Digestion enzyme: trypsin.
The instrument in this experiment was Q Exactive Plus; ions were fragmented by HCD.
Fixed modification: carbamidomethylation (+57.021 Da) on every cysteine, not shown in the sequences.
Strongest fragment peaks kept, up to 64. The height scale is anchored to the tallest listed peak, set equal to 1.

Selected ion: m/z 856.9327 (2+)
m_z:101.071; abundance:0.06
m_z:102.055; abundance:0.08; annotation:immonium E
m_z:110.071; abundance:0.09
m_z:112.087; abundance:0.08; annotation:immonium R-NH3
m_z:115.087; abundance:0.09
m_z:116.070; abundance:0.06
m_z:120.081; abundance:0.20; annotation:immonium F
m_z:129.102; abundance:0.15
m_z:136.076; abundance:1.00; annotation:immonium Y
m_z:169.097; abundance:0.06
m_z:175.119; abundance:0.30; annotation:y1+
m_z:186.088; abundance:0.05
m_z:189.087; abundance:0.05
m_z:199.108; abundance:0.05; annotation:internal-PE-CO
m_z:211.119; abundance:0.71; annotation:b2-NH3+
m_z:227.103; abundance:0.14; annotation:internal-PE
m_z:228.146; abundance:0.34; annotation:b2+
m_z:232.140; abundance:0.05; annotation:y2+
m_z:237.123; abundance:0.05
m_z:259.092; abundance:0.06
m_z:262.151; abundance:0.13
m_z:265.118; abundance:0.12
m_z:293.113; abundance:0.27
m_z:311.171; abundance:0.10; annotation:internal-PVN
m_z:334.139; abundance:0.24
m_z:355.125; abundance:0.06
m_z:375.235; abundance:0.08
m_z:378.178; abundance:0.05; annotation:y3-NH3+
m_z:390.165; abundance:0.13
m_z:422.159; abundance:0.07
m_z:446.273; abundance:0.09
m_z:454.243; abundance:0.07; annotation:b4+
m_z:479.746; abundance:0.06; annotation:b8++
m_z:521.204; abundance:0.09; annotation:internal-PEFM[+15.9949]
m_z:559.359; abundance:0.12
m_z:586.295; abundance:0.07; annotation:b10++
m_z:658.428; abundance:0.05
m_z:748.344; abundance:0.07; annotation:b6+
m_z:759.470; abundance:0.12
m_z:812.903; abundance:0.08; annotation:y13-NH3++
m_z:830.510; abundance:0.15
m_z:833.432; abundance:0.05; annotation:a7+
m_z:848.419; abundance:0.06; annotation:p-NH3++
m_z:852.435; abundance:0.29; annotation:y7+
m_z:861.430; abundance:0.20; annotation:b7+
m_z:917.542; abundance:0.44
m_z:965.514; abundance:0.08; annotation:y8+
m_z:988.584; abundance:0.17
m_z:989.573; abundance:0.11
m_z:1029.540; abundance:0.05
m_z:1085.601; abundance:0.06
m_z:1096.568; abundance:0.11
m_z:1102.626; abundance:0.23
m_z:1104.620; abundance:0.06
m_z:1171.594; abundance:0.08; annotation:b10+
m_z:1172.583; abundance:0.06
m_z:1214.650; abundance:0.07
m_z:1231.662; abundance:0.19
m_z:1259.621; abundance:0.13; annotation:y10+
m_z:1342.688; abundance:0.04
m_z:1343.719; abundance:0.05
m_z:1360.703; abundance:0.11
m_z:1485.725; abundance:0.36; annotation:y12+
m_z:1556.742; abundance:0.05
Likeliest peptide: ARPEFM[+15.9949]LPVNFYGR
Confidence: high
Other possibilities: none close
Modifications: oxidation on M6; Chemical formula: C79H117N21O20S; Theoretical neutral mass: 1711.8504 Da; Error: +0.2 ppm; Explained intensity: 53%; Bond coverage: 8 of 13; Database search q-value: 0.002